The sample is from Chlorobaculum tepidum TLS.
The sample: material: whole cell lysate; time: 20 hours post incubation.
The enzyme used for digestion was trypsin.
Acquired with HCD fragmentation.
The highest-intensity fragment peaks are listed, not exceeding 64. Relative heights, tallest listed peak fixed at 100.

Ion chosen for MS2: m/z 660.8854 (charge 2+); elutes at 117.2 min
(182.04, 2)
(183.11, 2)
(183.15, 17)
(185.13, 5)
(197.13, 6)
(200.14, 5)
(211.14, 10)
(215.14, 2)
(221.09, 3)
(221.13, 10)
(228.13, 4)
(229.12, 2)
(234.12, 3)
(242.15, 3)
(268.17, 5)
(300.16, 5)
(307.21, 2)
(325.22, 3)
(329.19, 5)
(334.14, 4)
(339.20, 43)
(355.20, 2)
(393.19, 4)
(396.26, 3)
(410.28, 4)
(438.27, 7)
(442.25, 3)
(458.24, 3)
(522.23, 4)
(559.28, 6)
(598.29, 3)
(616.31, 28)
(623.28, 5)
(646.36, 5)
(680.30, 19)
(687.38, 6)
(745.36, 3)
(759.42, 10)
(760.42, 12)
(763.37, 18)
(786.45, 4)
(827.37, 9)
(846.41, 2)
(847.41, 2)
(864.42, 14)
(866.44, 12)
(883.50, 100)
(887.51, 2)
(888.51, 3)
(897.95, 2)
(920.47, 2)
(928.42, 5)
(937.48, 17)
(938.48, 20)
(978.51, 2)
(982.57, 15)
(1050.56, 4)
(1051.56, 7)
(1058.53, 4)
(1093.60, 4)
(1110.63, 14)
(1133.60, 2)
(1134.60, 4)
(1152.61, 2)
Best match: PIQVPVGGEVLGR
Conf.: highly likely, 90%
Calculated mass: 1319.7561 Da; Precursor mass error: +0.1 ppm; Intensity explained: 46%; Backbone bonds with an ion: 5 of 12; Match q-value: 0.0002; Protein match: ATP synthase subunit beta 2 (atpD2, Q8KAC9); Protein positions: 76-88; Measured neutral mass: 1319.756 Da; Residues the ladder does not order: P1-I2, G7-R13
Fragment assignments:
(182.04, 2) [?]
(183.11, 2) [?]
(183.15, 17) [a2]
(185.13, 5) [?]
(197.13, 6) [internal VP]
(200.14, 5) [internal QV-CO]
(211.14, 10) [b2]
(215.14, 2) [?]
(221.09, 3) [?]
(221.13, 10) [?]
(228.13, 4) [internal QV]
(229.12, 2) [internal EV]
(234.12, 3) [?]
(242.15, 3) [internal IQ]
(268.17, 5) [?]
(300.16, 5) [?]
(307.21, 2) [?]
(325.22, 3) [?]
(329.19, 5) [?]
(334.14, 4) [?]
(339.20, 43) [b3]
(355.20, 2) [?]
(393.19, 4) [?]
(396.26, 3) [?]
(410.28, 4) [a4]
(438.27, 7) [b4]
(442.25, 3) [y9 2+]
(458.24, 3) [?]
(522.23, 4) [?]
(559.28, 6) [?]
(598.29, 3) [?]
(616.31, 28) [?]
(623.28, 5) [?]
(646.36, 5) [?]
(680.30, 19) [?]
(687.38, 6) [y7]
(745.36, 3) [?]
(759.42, 10) [?]
(760.42, 12) [?]
(763.37, 18) [?]
(786.45, 4) [y8]
(827.37, 9) [?]
(846.41, 2) [?]
(847.41, 2) [?]
(864.42, 14) [?]
(866.44, 12) [?]
(883.50, 100) [y9]
(887.51, 2) [?]
(888.51, 3) [?]
(897.95, 2) [?]
(920.47, 2) [?]
(928.42, 5) [?]
(937.48, 17) [?]
(938.48, 20) [?]
(978.51, 2) [?]
(982.57, 15) [y10]
(1050.56, 4) [?]
(1051.56, 7) [?]
(1058.53, 4) [?]
(1093.60, 4) [y11-NH3]
(1110.63, 14) [y11]
(1133.60, 2) [?]
(1134.60, 4) [?]
(1152.61, 2) [?]